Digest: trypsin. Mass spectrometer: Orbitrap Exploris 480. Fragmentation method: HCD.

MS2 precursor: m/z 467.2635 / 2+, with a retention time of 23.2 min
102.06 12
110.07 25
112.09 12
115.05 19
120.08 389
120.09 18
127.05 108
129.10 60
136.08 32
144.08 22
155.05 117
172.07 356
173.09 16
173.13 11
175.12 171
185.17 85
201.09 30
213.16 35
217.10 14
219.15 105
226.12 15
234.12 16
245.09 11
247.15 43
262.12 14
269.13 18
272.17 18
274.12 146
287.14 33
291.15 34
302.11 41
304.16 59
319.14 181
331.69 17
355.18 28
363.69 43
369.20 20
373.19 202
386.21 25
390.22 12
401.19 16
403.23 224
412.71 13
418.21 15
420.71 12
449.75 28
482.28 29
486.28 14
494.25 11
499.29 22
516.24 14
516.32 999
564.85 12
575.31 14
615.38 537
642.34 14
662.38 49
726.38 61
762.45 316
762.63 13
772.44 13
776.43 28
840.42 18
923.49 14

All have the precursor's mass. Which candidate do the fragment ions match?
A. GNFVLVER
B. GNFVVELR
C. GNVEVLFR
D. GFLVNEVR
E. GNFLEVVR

Option A.

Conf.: high, 99%
Ion assignments: y4 516.32; y5 615.38; F immonium 120.08; b2 172.07; y6 762.45; y3 403.23; b3 319.14; y1 175.12; b2-17 155.05; int FV-28 219.15; y2 304.16; int FV 247.15; b3-17 302.11; a3 291.15; y2-17 287.14; y3-17 386.21; y4-17 499.29; a2 144.08; int NF-28 234.12; b4-17 401.19; b4 418.21; int NF 262.12; R-17 immonium 112.09; E immonium 102.06; a4 390.22
Probable second peptide in the scan: VLAEFNPM[Oxidation]LGHR, 3+, precursor 467.25. Ions: b2 213.16; y3 369.20; y4 482.28; y6 726.38; y7 840.42